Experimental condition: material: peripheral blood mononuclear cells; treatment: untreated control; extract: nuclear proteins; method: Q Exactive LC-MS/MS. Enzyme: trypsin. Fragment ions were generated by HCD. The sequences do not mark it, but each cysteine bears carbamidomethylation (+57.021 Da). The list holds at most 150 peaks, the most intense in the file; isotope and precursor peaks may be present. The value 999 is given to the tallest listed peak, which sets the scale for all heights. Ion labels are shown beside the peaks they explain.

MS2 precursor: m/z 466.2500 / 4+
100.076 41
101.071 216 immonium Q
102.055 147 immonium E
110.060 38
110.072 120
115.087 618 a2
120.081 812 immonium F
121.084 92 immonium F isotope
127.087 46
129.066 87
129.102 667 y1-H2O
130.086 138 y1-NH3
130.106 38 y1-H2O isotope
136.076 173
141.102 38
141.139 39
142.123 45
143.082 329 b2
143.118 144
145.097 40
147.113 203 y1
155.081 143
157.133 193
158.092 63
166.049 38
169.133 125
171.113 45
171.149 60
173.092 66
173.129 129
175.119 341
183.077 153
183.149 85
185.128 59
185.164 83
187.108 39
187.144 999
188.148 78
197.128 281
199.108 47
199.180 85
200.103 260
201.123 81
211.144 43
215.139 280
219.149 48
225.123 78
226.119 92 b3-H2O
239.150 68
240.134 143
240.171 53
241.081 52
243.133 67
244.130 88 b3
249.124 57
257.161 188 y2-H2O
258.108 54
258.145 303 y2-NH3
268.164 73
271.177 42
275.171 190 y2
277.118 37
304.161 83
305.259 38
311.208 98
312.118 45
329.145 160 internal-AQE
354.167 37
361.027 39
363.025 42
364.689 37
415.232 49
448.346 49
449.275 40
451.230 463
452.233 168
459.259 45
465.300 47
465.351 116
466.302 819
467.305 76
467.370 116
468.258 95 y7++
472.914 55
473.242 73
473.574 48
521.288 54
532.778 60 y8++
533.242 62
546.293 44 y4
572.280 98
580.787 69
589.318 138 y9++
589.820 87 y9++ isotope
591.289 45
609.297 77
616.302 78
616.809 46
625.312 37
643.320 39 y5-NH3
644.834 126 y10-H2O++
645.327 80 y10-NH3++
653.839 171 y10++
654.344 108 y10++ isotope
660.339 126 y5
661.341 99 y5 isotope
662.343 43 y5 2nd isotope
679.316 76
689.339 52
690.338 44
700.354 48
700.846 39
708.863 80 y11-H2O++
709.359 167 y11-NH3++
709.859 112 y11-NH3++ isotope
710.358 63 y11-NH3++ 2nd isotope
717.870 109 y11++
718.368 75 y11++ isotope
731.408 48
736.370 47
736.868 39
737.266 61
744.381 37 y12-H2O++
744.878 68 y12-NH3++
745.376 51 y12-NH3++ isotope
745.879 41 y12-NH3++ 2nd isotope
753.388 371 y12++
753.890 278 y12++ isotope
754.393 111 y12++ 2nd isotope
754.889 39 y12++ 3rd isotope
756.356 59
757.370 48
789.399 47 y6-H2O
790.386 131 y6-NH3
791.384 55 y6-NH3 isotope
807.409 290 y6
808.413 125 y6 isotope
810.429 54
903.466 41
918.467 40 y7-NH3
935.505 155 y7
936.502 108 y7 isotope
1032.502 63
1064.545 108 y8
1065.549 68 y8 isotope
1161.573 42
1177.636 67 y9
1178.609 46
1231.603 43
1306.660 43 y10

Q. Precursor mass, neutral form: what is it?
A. The value is 1860.971 Da, the product of (m/z − 1.00728) and 4.

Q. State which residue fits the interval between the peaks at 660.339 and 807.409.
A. With a residue mass of 147.068, phenylalanine (F) matches the gap of 147.070.

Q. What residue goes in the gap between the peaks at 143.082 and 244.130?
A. Difference 101.048, in line with threonine (T) (residue mass 101.048).

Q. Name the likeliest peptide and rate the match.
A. AATLAQELEKFNRDQK
Match probability: 99%

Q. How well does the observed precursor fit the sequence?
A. The calculated value is m/z 466.2496, and the resulting error is +0.8 ppm.

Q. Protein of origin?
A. Structural maintenance of chromosomes protein 1A (SMC1A, Q14683), residues 386 to 401.

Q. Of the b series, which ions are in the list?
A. b2 and b3.